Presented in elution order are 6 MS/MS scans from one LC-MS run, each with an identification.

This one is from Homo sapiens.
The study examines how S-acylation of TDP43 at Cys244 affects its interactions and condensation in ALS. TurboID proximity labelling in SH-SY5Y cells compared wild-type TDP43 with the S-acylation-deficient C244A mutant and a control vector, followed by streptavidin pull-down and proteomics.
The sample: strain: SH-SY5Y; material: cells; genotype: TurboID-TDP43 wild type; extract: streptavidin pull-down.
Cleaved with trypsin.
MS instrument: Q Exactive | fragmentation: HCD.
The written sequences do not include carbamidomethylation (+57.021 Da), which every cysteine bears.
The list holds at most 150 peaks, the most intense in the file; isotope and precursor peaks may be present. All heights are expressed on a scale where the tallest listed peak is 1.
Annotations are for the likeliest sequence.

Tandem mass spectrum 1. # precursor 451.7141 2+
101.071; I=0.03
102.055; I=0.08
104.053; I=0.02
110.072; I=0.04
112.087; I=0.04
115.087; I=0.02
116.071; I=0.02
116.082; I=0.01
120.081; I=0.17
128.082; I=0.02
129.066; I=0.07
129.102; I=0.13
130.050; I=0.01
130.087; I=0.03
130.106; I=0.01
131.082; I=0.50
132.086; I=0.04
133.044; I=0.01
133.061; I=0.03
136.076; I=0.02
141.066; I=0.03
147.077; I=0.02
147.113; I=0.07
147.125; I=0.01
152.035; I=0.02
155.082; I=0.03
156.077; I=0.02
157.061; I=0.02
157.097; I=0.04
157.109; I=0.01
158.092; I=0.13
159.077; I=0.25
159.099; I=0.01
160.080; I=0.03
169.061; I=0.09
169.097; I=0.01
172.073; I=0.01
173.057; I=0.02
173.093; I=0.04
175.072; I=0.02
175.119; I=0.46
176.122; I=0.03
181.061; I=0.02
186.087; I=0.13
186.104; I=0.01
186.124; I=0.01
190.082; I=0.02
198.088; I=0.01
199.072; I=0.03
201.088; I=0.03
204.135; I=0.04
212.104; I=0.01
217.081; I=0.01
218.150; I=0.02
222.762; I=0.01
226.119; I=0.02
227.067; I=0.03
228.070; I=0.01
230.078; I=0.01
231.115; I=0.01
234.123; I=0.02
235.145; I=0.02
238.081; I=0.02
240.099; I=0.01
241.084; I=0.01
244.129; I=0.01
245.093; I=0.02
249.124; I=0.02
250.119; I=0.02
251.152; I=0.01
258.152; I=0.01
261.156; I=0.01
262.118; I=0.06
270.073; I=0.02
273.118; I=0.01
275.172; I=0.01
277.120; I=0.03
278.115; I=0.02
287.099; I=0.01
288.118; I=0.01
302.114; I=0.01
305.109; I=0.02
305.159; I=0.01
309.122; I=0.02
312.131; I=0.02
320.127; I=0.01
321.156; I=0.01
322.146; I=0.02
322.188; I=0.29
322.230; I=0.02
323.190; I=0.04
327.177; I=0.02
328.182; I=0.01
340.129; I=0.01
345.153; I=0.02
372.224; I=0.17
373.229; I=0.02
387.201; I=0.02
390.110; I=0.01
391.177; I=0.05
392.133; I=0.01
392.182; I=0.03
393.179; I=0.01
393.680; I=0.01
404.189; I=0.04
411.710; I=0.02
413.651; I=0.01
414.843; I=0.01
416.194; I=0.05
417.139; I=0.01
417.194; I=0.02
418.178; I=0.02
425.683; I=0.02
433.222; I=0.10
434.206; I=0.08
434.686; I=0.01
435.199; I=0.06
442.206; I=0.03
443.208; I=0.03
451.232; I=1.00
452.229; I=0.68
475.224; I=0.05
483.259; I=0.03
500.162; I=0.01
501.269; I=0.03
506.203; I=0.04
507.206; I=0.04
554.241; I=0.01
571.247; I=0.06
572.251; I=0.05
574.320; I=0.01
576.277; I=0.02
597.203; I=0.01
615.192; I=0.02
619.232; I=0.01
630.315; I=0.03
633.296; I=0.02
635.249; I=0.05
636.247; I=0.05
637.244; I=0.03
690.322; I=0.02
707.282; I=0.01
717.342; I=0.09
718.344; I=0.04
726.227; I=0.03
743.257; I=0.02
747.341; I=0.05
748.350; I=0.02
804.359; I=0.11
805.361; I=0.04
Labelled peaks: 101.071 is imm(Q); 102.055 is imm(E); 129.102 is y1-H2O; 130.087 is y1-NH3; 130.106 is y1-H2O 13C; 147.113 is y1; 158.092 is a2; 169.061 is b2-NH3; 186.087 is b2; 186.124 is y2-H2O; 204.135 is y2; 273.118 is b3; 275.172 is y3; 372.224 is y4; 373.229 is y4 13C; 483.259 is y5-H2O; 501.269 is y5; 630.315 is y6; 717.342 is y7; 718.344 is y7 13C
Proposed sequence: GQSEEPAGK
Match confidence: 0.99
Cleavages seen: 7 of 8
Measured neutral mass: 901.414 Da

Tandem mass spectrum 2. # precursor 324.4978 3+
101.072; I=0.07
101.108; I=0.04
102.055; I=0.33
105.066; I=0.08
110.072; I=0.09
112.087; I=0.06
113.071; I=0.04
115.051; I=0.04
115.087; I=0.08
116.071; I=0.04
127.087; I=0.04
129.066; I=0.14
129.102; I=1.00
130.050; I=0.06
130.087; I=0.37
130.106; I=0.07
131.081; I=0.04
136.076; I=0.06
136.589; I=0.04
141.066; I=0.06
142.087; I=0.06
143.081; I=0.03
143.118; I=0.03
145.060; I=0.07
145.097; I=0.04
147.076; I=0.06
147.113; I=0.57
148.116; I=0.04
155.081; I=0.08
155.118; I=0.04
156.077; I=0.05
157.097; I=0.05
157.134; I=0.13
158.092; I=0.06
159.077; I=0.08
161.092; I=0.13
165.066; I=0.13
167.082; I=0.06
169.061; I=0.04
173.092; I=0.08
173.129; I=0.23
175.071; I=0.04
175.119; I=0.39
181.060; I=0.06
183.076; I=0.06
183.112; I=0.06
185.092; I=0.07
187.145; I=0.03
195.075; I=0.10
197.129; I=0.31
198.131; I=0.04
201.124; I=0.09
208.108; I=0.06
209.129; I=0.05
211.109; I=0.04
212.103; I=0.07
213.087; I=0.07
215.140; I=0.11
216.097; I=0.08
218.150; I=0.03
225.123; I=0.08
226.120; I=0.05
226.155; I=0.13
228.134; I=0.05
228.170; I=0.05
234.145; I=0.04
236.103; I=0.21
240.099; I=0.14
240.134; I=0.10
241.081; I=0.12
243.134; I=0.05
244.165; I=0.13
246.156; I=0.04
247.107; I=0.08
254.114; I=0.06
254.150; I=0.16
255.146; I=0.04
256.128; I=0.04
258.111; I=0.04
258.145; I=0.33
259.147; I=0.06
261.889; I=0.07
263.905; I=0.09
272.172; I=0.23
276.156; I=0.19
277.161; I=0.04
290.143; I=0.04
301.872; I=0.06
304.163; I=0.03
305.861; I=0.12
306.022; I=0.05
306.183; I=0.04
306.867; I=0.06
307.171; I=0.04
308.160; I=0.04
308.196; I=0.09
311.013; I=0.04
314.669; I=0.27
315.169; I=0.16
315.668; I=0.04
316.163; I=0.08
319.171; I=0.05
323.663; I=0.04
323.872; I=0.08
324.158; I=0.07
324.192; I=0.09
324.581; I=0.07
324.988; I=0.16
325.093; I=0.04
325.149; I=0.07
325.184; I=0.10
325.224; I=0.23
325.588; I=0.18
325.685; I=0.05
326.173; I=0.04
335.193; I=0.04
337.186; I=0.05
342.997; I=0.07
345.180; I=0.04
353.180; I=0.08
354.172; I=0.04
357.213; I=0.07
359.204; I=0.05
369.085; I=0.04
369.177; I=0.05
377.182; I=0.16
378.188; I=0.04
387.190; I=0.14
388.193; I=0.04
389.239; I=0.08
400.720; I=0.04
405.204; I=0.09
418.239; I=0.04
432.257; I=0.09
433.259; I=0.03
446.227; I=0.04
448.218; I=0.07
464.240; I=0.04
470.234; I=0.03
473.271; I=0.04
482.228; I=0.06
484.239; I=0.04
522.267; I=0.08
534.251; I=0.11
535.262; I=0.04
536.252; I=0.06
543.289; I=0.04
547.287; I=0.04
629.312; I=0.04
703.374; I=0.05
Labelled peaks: 101.108 is a1; 102.055 is imm(E); 105.066 is b2-NH3(2+); 112.087 is imm(R-NH3); 136.589 is y2(2+); 158.092 is y1-NH3; 175.119 is y1; 209.129 is b2-NH3; 226.155 is b2; 255.146 is y2-NH3; 272.172 is y2; 337.186 is b3-H2O; 359.204 is y3; 470.234 is y4-H2O; 484.239 is b4
Proposed sequence: KPEEESPR
Match confidence: 0.90
Cleavages seen: 5 of 7
Protein match: Nuclear autoantigenic sperm protein (NASP, P49321)
Protein's organism: Homo sapiens
Measured neutral mass: 970.472 Da

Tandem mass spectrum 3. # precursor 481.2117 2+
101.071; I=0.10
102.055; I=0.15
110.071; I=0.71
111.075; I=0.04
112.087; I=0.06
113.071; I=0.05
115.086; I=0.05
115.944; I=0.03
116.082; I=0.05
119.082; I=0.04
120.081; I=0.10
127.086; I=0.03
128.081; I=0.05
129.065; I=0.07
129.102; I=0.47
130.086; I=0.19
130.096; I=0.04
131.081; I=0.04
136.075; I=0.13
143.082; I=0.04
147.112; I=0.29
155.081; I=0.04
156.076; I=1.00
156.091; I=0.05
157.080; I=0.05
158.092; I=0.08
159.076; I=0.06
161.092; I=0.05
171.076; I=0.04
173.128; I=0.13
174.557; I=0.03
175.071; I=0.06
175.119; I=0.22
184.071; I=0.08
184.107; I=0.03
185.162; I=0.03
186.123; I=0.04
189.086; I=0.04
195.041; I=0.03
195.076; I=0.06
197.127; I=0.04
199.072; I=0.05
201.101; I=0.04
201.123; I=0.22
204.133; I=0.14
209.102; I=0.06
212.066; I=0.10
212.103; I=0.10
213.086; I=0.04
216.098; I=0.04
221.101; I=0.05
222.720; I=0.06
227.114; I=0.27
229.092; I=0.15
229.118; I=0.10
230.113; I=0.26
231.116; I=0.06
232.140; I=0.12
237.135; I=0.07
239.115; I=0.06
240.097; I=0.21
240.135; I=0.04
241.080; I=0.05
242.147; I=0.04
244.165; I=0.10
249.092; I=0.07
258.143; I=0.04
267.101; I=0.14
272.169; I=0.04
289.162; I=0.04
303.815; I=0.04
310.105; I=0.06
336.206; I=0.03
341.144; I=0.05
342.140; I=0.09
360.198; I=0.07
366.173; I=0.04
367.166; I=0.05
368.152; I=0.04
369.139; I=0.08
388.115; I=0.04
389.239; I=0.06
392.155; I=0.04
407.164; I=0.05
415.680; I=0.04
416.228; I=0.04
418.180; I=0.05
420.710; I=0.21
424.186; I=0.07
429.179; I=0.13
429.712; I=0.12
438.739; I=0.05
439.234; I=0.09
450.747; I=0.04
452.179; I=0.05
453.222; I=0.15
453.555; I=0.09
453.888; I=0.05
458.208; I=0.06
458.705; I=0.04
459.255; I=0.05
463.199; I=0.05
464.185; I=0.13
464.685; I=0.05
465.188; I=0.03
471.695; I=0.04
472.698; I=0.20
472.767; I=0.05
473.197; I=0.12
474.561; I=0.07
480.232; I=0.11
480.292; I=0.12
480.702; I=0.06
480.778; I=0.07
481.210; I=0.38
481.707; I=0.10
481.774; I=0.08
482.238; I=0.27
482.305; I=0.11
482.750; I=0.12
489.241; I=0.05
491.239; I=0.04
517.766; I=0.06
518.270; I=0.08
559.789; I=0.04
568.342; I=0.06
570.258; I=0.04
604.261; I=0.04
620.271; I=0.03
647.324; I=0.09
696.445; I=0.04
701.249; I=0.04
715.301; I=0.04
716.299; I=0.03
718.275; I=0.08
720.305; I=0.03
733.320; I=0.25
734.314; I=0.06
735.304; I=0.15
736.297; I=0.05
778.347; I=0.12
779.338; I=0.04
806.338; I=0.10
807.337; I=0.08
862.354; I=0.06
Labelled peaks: 102.055 is imm(E); 112.087 is imm(R-NH3); 158.092 is y1-NH3; 175.119 is y1; 201.123 is a2; 229.118 is b2; 232.140 is y2; 289.162 is y3; 360.198 is y4; 472.698 is precursor-NH3(2+); 473.197 is precursor-NH3(2+) 13C; 489.241 is y5; 604.261 is y6; 715.301 is y7-H2O; 716.299 is y7-H2O 13C; 733.320 is y7; 862.354 is y8
Proposed sequence: VEEDEAGGR
Match confidence: 0.90
Cleavages seen: 8 of 8
Protein match: Ubiquitin recognition factor in ER-associated degradation protein 1 (UFD1, Q92890)
Protein's organism: Homo sapiens
Measured neutral mass: 960.409 Da

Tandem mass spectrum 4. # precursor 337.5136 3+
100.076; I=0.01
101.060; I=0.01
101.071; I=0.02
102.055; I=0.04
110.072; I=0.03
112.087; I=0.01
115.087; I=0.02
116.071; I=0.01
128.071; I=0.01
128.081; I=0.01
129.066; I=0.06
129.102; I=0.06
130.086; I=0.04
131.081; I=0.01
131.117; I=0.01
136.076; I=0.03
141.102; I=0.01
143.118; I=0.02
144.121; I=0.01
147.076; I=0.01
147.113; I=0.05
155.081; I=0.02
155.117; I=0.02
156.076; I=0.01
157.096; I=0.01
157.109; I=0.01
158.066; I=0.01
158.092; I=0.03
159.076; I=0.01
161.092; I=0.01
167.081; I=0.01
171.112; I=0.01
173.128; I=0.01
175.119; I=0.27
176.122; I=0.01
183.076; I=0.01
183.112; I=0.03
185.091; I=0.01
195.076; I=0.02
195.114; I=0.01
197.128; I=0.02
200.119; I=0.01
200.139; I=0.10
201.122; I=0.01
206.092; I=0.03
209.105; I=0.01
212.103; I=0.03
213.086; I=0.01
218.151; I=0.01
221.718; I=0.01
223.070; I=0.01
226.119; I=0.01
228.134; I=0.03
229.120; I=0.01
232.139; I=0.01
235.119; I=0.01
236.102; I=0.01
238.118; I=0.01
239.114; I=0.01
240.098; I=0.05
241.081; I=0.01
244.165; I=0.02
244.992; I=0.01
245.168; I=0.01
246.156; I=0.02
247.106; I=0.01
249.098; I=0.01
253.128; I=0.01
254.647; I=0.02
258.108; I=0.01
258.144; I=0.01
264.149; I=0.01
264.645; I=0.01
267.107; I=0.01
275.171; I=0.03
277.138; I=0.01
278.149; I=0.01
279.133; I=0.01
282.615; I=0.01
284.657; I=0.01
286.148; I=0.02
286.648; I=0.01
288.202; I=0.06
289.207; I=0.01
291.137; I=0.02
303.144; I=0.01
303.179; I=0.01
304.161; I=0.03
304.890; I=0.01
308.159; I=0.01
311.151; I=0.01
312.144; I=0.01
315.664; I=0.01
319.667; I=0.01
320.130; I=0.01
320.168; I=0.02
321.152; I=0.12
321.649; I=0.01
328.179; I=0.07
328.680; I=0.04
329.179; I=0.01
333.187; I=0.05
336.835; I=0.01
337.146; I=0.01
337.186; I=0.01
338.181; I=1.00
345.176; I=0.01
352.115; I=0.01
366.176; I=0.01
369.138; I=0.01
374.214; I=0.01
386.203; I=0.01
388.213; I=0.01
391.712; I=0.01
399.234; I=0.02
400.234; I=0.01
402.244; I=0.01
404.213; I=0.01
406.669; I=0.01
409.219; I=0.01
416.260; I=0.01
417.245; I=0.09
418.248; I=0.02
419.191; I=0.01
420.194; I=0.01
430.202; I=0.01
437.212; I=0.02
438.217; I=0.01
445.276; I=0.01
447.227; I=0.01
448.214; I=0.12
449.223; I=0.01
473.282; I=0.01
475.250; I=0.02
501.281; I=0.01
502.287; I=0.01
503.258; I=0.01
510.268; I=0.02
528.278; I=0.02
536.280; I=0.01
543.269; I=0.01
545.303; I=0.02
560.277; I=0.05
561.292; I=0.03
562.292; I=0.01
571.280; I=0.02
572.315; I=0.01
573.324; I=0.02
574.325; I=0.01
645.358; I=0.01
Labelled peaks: 102.055 is imm(E); 110.072 is imm(H); 129.102 is y1-H2O; 130.086 is y1-NH3; 147.113 is y1; 200.139 is y2-H2O; 201.122 is a2; 218.151 is y2; 229.120 is b2; 258.144 is y3-NH3; 275.171 is y3; 304.161 is b6(2+); 366.176 is b3; 386.203 is y4-H2O; 391.712 is y8(2+); 404.213 is y4; 409.219 is a4; 437.212 is b4; 438.217 is b4 13C; 447.227 is y9-H2O(2+); 475.250 is y5; 536.280 is b5; 645.358 is y7
Proposed sequence: VEHAVAEGAK
Match confidence: 0.90
Cleavages seen: 8 of 9
Protein match: Serine/threonine-protein kinase N1 (PKN1, Q16512)
Protein's organism: Homo sapiens
Measured neutral mass: 1009.519 Da

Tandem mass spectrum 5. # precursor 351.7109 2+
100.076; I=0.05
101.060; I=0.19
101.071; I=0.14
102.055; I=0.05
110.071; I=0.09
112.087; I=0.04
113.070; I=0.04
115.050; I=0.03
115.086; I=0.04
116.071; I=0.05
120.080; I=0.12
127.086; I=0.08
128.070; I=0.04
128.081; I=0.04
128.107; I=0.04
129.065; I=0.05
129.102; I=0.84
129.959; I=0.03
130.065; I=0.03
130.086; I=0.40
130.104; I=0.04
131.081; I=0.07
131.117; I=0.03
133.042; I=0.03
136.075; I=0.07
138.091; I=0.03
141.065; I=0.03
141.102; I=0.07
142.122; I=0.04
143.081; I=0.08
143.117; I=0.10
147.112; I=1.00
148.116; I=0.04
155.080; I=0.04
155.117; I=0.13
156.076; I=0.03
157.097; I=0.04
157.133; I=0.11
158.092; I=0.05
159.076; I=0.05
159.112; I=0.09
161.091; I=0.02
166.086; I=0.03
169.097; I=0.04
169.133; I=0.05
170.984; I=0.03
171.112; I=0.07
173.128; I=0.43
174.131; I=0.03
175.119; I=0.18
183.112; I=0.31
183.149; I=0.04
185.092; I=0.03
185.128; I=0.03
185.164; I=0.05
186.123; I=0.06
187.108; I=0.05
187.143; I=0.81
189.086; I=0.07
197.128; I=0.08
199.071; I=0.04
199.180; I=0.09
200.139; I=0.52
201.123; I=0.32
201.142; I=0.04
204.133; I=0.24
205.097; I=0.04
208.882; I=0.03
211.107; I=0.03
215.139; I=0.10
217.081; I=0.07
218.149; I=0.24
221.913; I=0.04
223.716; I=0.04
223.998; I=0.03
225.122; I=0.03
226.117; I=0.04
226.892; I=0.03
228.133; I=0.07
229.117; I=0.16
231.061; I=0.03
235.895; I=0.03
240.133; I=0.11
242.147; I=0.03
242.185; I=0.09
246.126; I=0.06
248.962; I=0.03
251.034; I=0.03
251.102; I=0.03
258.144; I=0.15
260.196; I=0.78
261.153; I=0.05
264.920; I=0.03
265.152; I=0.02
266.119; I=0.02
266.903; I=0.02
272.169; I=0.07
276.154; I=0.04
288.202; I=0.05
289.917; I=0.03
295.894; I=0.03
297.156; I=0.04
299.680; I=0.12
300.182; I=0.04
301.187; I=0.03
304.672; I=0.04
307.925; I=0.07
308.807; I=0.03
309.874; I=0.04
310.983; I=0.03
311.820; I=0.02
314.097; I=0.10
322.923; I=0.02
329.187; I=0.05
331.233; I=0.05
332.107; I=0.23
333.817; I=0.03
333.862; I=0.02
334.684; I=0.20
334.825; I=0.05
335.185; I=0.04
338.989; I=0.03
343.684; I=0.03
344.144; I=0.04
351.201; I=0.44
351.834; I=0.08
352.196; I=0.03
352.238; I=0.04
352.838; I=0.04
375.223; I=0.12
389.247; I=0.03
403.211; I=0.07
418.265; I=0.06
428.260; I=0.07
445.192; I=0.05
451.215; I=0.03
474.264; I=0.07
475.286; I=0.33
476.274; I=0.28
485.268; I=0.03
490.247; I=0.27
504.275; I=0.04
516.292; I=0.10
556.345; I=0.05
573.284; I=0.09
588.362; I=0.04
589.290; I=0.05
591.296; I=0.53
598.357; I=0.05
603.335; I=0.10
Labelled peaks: 129.102 is y1-H2O; 130.086 is y1-NH3; 147.112 is y1; 148.116 is y1 13C; 200.139 is a2; 201.123 is y2-NH3; 201.142 is a2 13C; 211.107 is b2-NH3; 218.149 is y2; 228.133 is b2; 240.133 is internal LGS-H2O; 258.144 is internal LGS; 331.233 is y3; 418.265 is y4; 475.286 is y5; 485.268 is b5
Proposed sequence: NLGSIAK
Match confidence: 0.99
Cleavages seen: 5 of 6
Protein match: Ras GTPase-activating-like protein IQGAP1 (IQGAP1, P46940)
Protein's organism: Homo sapiens
Measured neutral mass: 701.407 Da

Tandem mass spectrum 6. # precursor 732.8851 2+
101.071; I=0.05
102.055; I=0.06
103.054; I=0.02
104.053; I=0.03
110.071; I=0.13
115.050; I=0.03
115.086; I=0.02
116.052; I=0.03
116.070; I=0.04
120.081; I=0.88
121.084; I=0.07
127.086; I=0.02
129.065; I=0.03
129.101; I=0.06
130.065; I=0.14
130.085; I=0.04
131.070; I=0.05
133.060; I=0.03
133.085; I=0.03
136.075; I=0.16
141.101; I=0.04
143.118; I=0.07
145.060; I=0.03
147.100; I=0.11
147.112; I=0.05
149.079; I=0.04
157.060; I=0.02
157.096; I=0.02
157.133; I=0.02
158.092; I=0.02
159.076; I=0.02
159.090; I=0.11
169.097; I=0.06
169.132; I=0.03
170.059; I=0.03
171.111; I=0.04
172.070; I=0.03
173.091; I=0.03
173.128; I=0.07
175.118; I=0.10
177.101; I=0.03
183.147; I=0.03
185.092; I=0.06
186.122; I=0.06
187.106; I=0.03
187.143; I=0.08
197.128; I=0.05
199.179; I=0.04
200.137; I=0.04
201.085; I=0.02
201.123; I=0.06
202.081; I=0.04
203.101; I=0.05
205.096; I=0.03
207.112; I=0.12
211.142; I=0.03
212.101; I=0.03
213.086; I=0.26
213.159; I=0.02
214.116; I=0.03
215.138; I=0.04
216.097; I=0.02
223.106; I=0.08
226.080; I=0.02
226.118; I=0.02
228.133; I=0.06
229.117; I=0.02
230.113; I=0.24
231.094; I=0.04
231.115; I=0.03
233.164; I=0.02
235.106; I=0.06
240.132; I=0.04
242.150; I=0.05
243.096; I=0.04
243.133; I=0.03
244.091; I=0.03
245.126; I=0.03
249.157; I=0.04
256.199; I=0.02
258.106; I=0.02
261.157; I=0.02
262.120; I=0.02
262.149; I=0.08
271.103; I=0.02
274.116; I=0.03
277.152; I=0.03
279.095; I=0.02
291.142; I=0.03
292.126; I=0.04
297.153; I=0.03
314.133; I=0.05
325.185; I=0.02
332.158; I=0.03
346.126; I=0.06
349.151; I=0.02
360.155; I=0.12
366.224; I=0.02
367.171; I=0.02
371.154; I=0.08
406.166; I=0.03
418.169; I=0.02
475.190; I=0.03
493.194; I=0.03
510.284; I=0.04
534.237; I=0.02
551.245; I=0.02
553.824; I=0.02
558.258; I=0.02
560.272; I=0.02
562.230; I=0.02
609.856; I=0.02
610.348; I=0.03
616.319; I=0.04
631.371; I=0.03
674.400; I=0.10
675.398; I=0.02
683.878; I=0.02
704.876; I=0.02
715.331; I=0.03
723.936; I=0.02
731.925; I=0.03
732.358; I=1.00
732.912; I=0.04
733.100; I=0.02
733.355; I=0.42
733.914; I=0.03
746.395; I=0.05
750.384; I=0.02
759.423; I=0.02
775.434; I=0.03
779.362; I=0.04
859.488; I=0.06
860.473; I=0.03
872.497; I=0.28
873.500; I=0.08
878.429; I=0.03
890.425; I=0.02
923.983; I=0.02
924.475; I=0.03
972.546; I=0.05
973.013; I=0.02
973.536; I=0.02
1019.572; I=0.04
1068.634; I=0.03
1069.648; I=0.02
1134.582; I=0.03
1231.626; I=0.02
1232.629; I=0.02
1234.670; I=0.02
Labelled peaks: 102.055 is imm(E); 120.081 is imm(F); 121.084 is imm(F) 13C; 158.092 is y1-NH3; 175.118 is y1; 203.101 is a2; 213.086 is b2-H2O; 231.094 is b2; 346.126 is b3; 475.190 is b4-H2O; 493.194 is b4; 631.371 is y5; 746.395 is y6; 859.488 is y7; 1234.670 is y10
Proposed sequence: TEDFIIDTLELR
Match confidence: 0.99
Cleavages seen: 7 of 11
Protein match: Exosome complex component 10 (EXOSC10, Q01780)
Protein's organism: Homo sapiens
Measured neutral mass: 1463.756 Da